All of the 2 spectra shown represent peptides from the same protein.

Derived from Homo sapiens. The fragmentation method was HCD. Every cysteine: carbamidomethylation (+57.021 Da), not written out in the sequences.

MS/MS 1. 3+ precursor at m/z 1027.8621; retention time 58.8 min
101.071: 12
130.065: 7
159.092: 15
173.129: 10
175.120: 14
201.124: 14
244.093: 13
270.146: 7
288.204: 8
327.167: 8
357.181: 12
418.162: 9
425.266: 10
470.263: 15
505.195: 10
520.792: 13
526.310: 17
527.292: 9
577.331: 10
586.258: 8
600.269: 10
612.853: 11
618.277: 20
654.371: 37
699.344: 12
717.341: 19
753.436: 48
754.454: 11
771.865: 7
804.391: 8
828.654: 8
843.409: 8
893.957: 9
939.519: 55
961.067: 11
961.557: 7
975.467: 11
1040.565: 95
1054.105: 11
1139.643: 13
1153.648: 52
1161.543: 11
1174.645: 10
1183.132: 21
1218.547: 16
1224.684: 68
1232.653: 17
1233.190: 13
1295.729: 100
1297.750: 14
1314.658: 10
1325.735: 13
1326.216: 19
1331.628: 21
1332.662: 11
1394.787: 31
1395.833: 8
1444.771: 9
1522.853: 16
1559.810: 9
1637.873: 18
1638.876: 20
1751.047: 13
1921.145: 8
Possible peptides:
#1 LSSGSGEVSGNWGLLDQVAALTWVQTHIR 99%
Peak identities: 1295.729: y11; 1040.565: y8; 1224.684: y10; 939.519: y7; 1153.648: y9; 753.436: y6; 654.371: y5; 1394.787: y12; 1331.628: b14; 1183.132: y21 2+; 618.277: b7; 1638.876: y14 13C; 717.341: b8; 1637.873: y14; 1232.653: y22 2+; 526.310: y4; 1218.547: b13; 1522.853: y13; 159.092: imm. W; 470.263: y7 2+; 201.124: b2; 175.120: y1; 244.093: int(DQ); 520.792: y8 2+; 357.181: int(LDQ); 699.344: b8-H2O; 101.071: imm. Q; 612.853: y10 2+; 577.331: y9 2+; 173.129: a2; 425.266: y3; 600.269: b7-H2O; 288.204: y2; 327.167: b4-H2O; 270.146: b3-H2O

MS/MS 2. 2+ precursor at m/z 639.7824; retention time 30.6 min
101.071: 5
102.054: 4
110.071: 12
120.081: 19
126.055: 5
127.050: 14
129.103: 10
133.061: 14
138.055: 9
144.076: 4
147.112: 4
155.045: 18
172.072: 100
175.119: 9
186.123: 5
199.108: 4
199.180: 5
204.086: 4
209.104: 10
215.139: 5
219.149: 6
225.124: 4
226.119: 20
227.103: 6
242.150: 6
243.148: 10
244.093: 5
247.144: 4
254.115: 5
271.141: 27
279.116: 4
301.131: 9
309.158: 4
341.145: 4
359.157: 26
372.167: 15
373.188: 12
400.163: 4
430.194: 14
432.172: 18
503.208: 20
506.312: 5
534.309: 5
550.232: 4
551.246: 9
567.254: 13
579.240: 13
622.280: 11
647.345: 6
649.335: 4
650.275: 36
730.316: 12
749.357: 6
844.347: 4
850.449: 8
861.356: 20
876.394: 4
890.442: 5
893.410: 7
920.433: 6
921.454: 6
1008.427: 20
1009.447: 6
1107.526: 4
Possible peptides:
#1 GNVFMYHAPEN 99%
Peak identities: 172.072: b2; 271.141: b3; 359.157: y3; 1008.427: y8; 503.208: int(MYHA); 861.356: y7; 120.081: imm. F; 432.172: int(MYH); 155.045: b2-NH3; 372.167: int(YHA); 133.061: y1; 430.194: y4; 567.254: y5; 579.240: int(FMYH); 110.071: imm. H; 730.316: y6; 243.148: a3; 209.104: int(HA); 301.131: int(YH); 219.149: int(VF-CO); 227.103: int(PE); 244.093: y2-H2O; 254.115: b3-NH3; 199.108: int(PE-CO); 144.076: a2; 550.232: y5-NH3; 102.054: imm. E; 247.144: int(VF); 341.145: y3-H2O; 279.116: int(FM)

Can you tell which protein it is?
Thyroglobulin (TG, P01266).